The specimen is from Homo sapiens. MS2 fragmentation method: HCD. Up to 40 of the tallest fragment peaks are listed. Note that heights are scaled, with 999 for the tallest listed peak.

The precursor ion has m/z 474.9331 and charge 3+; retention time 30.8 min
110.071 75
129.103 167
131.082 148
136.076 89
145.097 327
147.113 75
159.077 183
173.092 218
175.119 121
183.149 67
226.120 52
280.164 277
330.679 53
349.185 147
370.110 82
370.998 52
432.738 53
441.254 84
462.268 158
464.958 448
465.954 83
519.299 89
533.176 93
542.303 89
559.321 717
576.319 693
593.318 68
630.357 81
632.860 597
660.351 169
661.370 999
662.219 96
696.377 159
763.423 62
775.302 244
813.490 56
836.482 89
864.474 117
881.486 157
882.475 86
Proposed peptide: TGLNRPGPAPLSSR, confident
PTMs: none
Mass error: +2.5 ppm
Explained intensity: 65%
Bond coverage: 11 of 13
Species: Homo sapiens
Precursor neutral mass: 1421.777 Da
Assigned peaks: y1 175.119, y3 349.185, y4 462.268, y5 559.321, y5++ 280.164, y6 630.357, y9 881.486, y10++ 519.299, y11++ 576.319, y12++ 632.860, y13++ 661.370, y13+++ 441.254, b2 159.077, b5 542.303, b7 696.377, b9 864.474, b9++ 432.738, a2 131.082, internal GPA 226.120